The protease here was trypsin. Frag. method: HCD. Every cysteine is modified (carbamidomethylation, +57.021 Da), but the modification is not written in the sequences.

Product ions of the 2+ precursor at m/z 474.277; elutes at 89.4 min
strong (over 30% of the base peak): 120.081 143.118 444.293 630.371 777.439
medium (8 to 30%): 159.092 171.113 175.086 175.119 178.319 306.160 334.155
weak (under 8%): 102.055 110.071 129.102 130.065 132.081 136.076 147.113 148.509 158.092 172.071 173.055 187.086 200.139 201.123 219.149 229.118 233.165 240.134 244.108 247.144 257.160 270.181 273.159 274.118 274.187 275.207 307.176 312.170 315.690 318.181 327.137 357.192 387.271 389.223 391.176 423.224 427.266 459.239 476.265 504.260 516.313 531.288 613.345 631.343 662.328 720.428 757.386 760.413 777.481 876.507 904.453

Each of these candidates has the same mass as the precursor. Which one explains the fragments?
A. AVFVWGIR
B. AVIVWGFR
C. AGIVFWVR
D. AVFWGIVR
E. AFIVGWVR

D, i.e. AVFWGIVR.

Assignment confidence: 99%
Fragment annotation: imm(F) at 120.081, a2 at 143.118, y1-NH3 at 158.092, imm(W) at 159.092, b2 at 171.113, y1 at 175.119, internal-VF-CO at 219.149, internal-WG at 244.108, internal-VF at 247.144, y2-NH3 at 257.160, internal-GIV at 270.181, y2 at 274.187, internal-FW-CO at 306.160, y5-NH3(2+) at 307.176, y5(2+) at 315.690, b3 at 318.181, internal-FW at 334.155, internal-WGI at 357.192, y3 at 387.271, y6(2+) at 389.223, internal-FWG at 391.176, y4-NH3 at 427.266, y4 at 444.293, a4 at 476.265, b4 at 504.260, y5-NH3 at 613.345, y5 at 630.371, y6-NH3 at 760.413, y6 at 777.439, y7 at 876.507